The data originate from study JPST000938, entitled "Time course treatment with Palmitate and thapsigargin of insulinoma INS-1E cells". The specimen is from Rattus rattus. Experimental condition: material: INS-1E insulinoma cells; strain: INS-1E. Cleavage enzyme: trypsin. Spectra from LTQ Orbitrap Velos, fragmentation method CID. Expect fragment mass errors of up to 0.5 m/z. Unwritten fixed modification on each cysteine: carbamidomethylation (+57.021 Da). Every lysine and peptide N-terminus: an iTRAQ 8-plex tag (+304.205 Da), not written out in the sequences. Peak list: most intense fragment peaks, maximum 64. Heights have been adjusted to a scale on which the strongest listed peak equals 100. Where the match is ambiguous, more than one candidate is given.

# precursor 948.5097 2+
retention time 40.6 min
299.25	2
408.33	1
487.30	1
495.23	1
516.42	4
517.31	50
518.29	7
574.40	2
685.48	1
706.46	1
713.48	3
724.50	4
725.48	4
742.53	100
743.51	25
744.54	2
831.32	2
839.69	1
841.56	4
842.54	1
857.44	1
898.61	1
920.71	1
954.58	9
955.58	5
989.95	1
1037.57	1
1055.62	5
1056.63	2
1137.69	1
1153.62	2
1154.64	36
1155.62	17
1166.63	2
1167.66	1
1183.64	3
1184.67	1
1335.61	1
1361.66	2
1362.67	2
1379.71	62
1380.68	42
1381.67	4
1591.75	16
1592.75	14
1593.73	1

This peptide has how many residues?
Length: 15 residues.

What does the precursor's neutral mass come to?
Neutral mass: 1895.005 Da; formula: (m/z − 1.00728) × 2.

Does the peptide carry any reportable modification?
The answer is no.

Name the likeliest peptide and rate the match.
PDPVQTPDPASAQLR, 0.99

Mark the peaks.
517.31 = b2 | 518.29 = b2 isotope | 574.40 = y5 | 713.48 = b4 | 724.50 = y7-H2O | 742.53 = y7 | 743.51 = y7 isotope | 841.56 = b5 | 842.54 = b5 isotope | 954.58 = y9 | 955.58 = y9 isotope | 1037.57 = y10-H2O | 1055.62 = y10 | 1056.63 = y10 isotope | 1154.64 = b8 | 1155.62 = b8 isotope | 1166.63 = y11-NH3 | 1167.66 = y11-NH3 isotope | 1183.64 = y11 | 1184.67 = y11 isotope | 1362.67 = y13-NH3 | 1379.71 = y13 | 1380.68 = y13 isotope | 1591.75 = b13-NH3 | 1592.75 = b13-NH3 isotope